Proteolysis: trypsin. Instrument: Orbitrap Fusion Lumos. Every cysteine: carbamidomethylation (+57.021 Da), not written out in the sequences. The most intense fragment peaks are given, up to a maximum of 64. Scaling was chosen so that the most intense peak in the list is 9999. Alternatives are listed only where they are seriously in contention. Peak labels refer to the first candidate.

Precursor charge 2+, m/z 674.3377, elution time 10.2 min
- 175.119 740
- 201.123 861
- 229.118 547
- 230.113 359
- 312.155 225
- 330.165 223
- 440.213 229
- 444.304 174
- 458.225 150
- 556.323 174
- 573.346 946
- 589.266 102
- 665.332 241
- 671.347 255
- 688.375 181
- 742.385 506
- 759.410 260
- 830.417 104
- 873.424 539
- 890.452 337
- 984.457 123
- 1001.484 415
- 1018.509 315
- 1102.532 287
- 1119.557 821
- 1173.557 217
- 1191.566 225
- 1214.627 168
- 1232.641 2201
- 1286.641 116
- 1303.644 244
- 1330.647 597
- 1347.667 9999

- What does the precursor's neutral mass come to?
  A neutral mass of 1346.661 Da follows from (m/z − 1.00728) × 2.

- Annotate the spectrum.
  m/z 175.119: y1
m/z 444.304: y3
m/z 573.346: y4
m/z 688.375: y5
m/z 759.410: y6
m/z 890.452: y7
m/z 1018.509: y8
m/z 1119.557: y9
m/z 1232.641: y10
m/z 229.118: b2
m/z 330.165: b3
m/z 458.225: b4
m/z 589.266: b5
m/z 1173.557: b10
m/z 556.323: y4-NH3
m/z 671.347: y5-NH3
m/z 742.385: y6-NH3
m/z 873.424: y7-NH3
m/z 1001.484: y8-NH3
m/z 1102.532: y9-NH3
m/z 1214.627: y10-H2O
m/z 312.155: b3-H2O
m/z 440.213: b4-H2O
m/z 201.123: a2
m/z 665.332: parent-H2O++
m/z 1347.667: parent
m/z 230.113: internal TQ

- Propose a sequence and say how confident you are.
  #1 DLTQMADELRR, 99%

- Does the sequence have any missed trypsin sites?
  1: after R10.

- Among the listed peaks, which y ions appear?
  y1, y3, y4, y5, y6, y7, y8, y9 and y10.

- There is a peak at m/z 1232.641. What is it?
  You are looking at y10 at m/z 1232.641, which corresponds to the last 10 residues (LTQMADELRR), charge 1+.

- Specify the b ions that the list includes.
  b2, b3, b4, b5 and b10.